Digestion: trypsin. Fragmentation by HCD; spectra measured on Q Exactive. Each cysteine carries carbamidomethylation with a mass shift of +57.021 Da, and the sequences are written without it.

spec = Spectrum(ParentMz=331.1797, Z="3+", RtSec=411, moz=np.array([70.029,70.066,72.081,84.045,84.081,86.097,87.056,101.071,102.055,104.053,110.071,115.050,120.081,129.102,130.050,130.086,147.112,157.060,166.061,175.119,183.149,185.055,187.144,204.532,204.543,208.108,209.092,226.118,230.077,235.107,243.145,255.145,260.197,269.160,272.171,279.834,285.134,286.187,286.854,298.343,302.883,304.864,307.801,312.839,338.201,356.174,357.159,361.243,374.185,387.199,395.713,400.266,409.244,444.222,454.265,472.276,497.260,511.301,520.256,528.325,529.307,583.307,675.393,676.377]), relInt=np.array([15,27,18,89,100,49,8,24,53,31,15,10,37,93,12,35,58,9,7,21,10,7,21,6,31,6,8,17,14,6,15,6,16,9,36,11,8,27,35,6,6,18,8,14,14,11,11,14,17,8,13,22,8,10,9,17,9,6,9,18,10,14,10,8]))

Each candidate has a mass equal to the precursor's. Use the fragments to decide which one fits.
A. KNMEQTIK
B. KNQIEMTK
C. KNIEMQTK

A. Matched fragment ions of the b and y series: 5 for A, 2 for B and 2 for C.

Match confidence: very strong, 98%
Annotation:
- E-H2O immonium, 84.045
- K-NH3 immonium, 84.081
- L/I immonium, 86.097
- N immonium, 87.056
- Q immonium, 101.071
- E immonium, 102.055
- M immonium, 104.053
- y(1)-H2O, 129.102
- y(1)-NH3, 130.086
- y(1), 147.112
- b(2)-NH3, 226.118
- b(2), 243.145
- y(2), 260.197
- b(3)-H2O, 356.174
- b(3)-NH3, 357.159
- y(3), 361.243
- b(3), 374.185
- y(4)-NH3, 472.276